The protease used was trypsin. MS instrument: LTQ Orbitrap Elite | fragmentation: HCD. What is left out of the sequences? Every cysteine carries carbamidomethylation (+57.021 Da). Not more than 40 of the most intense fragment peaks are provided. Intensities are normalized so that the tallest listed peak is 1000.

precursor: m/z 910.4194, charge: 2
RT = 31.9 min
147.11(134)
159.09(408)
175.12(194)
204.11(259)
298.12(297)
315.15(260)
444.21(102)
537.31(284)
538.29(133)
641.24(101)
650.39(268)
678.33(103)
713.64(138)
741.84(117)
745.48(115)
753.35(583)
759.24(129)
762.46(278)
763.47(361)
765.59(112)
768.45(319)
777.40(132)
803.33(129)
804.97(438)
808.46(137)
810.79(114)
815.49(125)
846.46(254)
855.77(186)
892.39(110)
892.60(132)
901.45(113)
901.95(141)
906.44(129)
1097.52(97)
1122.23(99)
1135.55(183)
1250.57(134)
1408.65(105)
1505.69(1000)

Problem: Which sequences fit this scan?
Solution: WQPSADTQEVLETCR
Estimated probability: 99%

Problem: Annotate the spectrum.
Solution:
y13+	1505.69
y13++	753.35
W immonium	159.09
b2-NH3+	298.12
b2+	315.15
y1+	175.12
y9+	1135.55
y10+	1250.57
y6+	777.40
y7+	906.44
y12+	1408.65
y5+	678.33

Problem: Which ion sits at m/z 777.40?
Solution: m/z 777.40 is y6+: the last 6 residues (VLETCR), charge 1+.

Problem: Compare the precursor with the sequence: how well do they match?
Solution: Theoretical m/z 910.4176; mass error +2.0 ppm.

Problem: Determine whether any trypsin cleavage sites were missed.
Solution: It has none.